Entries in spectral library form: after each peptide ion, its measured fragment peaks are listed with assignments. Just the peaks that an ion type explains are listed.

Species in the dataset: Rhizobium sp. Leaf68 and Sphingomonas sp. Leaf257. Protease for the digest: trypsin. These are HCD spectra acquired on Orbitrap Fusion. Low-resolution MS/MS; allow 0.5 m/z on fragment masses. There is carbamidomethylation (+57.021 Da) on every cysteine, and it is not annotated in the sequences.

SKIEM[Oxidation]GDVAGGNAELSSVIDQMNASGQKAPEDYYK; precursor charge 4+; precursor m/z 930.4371
pic 129.05 / 22 = y1-H2O
pic 216.13 / 11 = b2
pic 473.31 / 12 = y3
pic 502.71 / 10 = b10++
pic 600.01 / 9 = y10++
pic 623.92 / 68 = b13++
pic 643.54 / 8 = y11++
pic 688.43 / 20 = b14++
pic 736.08 / 19 = y13++ or b15-H2O++
pic 777.33 / 10 = b7
pic 788.38 / 12 = b16++
pic 801.51 / 11 = y14++
pic 814.41 / 43 = y6
pic 858.47 / 16 = b8-H2O
pic 865.53 / 12 = y15++
pic 876.47 / 17 = b8
pic 885.32 / 9 = y7
pic 923.16 / 52 = y16++
pic 947.34 / 11 = b9
pic 979.66 / 100 = y17++
pic 1072.80 / 28 = y19++
pic 1116.35 / 13 = y20++ or b22-H2O++
Conf.: 0.99

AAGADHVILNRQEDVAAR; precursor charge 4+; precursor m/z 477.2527
pic 110.21 / 4 = imm H
pic 115.09 / 38 = a2
pic 143.02 / 20 = b2
pic 175.11 / 12 = y1
pic 253.09 / 9 = b4-H2O
pic 317.26 / 4 = y3
pic 416.27 / 24 = y4
pic 417.21 / 3 = y4 iso1
pic 507.76 / 32 = y13+++
pic 523.28 / 5 = b6
pic 529.88 / 14 = y9++
pic 531.28 / 6 = y5
pic 546.09 / 10 = y14+++
pic 569.67 / 8 = y15+++
pic 582.80 / 20 = y16-H2O+++
pic 586.41 / 31 = y10++
pic 588.79 / 79 = y16+++
pic 612.46 / 35 = y17+++
pic 643.01 / 100 = y11++
pic 660.45 / 4 = y6
pic 692.52 / 76 = y12++
pic 761.01 / 18 = y13++
pic 788.42 / 5 = y7
pic 818.53 / 8 = y14++
Conf.: 0.99